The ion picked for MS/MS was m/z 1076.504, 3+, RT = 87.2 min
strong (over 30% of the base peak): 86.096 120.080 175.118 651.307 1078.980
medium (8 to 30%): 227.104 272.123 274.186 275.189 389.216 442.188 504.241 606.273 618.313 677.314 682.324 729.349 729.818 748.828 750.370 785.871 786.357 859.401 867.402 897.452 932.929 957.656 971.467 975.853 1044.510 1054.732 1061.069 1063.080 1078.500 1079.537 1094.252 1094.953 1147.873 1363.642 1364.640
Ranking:
#1 AEAYLESTGIADAAFFGPENEFFVFDDVR	probable
Theoretical neutral mass: 3226.4771 Da | Share of listed intensity explained: 58% | Bonds covered: 13 of 28 | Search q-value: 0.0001 | Residues the ladder does not order: A1-A3, Y4-E6, S7-A14, G17-E21
Explained peaks: 175.118 [y1+], 274.186 [y2+], 389.216 [y3+], 504.241 [y4+], 651.307 [y5+], 750.370 [y6+], 897.452 [y7+], 1044.510 [y8+], 785.871 [y13++], 859.401 [y14++], 932.929 [y15++], 272.123 [b3+], 677.314 [b6+], 1363.642 [b14+], 748.828 [y12-NH3++], 227.104 [int PE], 86.096 [Imm-L/I], 120.080 [Imm-F], 1364.640 [b14+ iso1]

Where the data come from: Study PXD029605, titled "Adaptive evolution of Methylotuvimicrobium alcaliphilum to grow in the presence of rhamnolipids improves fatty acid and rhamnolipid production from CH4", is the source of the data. Sample origin: Methylotuvimicrobium alcaliphilum 20Z. The proteins underwent trypsin digestion. Spectrometer: 6550 iFunnel Q-TOF LC/MS.